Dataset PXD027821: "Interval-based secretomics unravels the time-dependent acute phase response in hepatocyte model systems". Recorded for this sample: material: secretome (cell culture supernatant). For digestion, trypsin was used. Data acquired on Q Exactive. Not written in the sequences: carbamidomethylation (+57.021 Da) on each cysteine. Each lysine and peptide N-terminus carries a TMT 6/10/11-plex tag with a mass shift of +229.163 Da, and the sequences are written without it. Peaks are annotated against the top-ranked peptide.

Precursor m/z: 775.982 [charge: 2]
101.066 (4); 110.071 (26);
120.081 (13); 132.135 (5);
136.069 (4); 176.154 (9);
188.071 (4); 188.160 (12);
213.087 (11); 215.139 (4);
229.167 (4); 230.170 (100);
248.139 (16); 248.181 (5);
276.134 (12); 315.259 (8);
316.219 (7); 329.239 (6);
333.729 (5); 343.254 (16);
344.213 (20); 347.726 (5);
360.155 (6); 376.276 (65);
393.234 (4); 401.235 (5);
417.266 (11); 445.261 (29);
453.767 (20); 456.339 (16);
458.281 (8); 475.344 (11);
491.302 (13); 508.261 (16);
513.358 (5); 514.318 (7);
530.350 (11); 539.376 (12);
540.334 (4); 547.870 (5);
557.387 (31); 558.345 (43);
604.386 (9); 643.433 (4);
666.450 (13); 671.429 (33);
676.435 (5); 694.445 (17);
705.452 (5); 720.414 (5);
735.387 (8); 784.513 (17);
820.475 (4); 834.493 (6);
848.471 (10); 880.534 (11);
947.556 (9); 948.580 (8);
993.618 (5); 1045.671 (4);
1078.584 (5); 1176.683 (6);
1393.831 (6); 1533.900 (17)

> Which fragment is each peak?
tag ion (230.170), y_1+ (376.276), b_3+ (558.345), b_4+ (671.429), b_2+ (445.261), b_1+ (344.213), b_5+ (784.513), y_2+ (491.302), a_3+ (530.350), y_5+ (880.534), a_2+ (417.266), y_3+ (604.386), a_1+ (316.219), y_6+ (993.618), a_4+ (643.433), b_3-H2O+ (540.334)

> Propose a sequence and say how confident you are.
NTLIIYLDK - high, 99%